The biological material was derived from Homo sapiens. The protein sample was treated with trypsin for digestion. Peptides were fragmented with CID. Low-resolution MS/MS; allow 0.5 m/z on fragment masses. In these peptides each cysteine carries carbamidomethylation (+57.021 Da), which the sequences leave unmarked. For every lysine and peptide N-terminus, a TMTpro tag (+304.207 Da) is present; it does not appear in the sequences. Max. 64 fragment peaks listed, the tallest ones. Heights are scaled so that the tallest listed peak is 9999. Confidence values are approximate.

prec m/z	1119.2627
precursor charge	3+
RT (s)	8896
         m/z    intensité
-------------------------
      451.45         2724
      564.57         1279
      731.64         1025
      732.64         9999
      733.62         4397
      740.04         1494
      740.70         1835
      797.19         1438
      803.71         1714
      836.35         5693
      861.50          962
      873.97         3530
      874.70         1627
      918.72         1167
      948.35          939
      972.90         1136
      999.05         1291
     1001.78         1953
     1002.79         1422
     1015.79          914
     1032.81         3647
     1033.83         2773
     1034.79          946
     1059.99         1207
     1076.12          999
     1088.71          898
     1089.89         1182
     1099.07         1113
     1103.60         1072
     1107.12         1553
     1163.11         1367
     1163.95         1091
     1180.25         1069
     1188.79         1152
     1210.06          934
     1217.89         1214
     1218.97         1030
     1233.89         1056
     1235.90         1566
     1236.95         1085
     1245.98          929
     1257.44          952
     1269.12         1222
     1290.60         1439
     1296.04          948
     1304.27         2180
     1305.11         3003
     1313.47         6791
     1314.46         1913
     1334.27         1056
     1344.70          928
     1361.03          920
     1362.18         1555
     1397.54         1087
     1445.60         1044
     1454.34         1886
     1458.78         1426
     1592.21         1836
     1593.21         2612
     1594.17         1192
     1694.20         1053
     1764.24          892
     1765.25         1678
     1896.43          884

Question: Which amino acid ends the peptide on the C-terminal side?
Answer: Lysine, written K.

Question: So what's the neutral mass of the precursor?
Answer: Computed: 3354.766 Da. Method: (m/z − 1.00728) × 3.

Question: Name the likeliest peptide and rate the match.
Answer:
* IVENLQSFNEITAMTGDGVNDAPALK - confident

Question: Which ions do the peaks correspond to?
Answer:
732.64,y4+
733.62,y4+ isotope
1032.81,y7+
1033.83,y7+ isotope
451.45,y1+
1001.78,b6+
803.71,y5+
1235.90,b8+
797.19,y13++
1002.79,b6+ isotope
564.57,y2+
1217.89,b8-H2O+
918.72,y6+
1188.79,y9+
1236.95,b8+ isotope
1218.97,b8-H2O+ isotope
731.64,y12++
948.35,b14++
1361.03,y11+
1015.79,y7-NH3+
1088.71,b7+
1764.24,b13+